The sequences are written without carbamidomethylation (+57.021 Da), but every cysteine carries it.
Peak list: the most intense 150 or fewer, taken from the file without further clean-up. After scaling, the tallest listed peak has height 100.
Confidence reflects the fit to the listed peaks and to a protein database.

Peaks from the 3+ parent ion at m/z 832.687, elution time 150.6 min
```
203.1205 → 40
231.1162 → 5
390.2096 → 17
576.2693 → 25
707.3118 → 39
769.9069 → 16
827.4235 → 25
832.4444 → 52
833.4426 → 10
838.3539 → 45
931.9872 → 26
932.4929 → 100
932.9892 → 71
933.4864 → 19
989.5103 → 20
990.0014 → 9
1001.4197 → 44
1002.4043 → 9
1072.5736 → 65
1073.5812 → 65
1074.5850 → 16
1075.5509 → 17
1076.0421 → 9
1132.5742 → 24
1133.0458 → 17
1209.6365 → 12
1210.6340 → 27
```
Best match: EGKEVEQESFNSMYMMADSGAR, 0.60
Precursor neutral mass: 2495.039 Da
Interpreted peaks: 390.2096 is y(4), 576.2693 is y(6), 707.3118 is y(7), 838.3539 is y(8), 1001.4197 is y(9)

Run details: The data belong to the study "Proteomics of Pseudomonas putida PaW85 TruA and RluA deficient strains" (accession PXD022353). The sample was obtained from Pseudomonas putida KT2440. Sample details: strain: PaW85 (KT2440 isogenic); material: whole cells; genotype: wild type; medium: M9 glucose + casamino acids; time: mid-log phase. The sample was digested using trypsin. Acquired on LTQ Orbitrap XL.